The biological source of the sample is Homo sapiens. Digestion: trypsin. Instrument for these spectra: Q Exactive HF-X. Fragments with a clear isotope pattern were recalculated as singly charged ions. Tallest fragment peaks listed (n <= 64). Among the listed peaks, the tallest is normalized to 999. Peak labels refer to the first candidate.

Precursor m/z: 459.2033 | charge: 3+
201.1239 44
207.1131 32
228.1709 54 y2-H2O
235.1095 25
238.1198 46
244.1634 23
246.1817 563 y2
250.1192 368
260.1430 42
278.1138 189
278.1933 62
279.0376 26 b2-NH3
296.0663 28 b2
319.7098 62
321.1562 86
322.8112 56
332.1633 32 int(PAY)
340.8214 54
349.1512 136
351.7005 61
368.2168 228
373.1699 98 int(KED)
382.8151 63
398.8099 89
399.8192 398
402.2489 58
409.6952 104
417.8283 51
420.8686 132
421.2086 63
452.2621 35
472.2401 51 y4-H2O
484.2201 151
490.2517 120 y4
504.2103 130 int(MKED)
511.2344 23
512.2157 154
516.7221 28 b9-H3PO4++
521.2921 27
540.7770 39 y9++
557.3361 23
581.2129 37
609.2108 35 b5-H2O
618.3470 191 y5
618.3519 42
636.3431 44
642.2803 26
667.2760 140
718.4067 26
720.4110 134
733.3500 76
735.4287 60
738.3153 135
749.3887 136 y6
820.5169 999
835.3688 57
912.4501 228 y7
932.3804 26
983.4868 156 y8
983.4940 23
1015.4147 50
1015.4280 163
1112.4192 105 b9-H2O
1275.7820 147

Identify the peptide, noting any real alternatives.
QS(+79.97)PAYMKEDVK
Posterior probability: 99%
Runners-up: none in contention

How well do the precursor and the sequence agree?
m/z (calc) = 459.2036; error = -0.7 ppm.

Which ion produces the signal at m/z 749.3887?
What appears at m/z 749.3887 is y6, namely the last 6 residues (MKEDVK), charge 1+.

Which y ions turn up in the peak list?
y2, y4, y5, y6, y7, y8 and y9.